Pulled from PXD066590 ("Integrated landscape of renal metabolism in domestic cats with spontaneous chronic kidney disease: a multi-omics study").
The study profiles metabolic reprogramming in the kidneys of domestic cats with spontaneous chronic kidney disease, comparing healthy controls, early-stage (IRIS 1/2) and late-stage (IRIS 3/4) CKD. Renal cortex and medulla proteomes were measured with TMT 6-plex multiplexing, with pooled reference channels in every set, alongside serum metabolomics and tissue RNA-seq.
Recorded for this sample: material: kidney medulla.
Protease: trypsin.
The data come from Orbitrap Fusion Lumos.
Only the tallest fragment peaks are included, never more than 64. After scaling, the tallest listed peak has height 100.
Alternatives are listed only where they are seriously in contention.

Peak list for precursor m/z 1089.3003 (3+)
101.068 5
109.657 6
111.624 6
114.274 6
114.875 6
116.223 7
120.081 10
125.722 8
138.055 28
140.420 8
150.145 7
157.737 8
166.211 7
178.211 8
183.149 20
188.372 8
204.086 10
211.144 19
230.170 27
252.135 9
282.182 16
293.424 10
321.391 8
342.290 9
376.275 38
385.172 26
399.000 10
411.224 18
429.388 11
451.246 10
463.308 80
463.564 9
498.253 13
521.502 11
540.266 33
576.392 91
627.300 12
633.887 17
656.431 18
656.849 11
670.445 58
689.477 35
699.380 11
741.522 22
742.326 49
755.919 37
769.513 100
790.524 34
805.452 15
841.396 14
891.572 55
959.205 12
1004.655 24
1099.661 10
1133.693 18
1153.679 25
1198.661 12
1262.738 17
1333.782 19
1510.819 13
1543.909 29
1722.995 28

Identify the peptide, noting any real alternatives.
LAQK[+229.1629]VPTADLEDVLPLAEEITTILSK[+229.1629]
Estimated confidence: 99%

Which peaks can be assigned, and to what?
ion	m/z
internal-LP-CO	183.149
internal-LP	211.144
intact tag	230.170
internal-PLA	282.182
y1	376.275
internal-PTAD	385.172
internal-PLAE	411.224
y2	463.308
internal-PTADL	498.253
internal-PLAEE	540.266
y3	576.392
internal-PTADLE	627.300
b10++	633.887
internal-AQK[+229.1629]V	656.431
b4	670.445
y4	689.477
a5	741.522
b12++	755.919
b5	769.513
y5	790.524
b13++	805.452
y6	891.572
y7	1004.655
y8	1133.693
b9	1153.679
y9	1262.738
y10	1333.782
b12	1510.819
y12	1543.909
b14	1722.995

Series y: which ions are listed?
y1, y2, y3, y4, y5, y6, y7, y8, y9, y10 and y12.

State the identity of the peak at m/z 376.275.
m/z 376.275 = y1; the last residue (K), charge 1+.

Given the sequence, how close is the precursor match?
Compared with the calculated m/z (1089.3019), the error amounts to -1.4 ppm.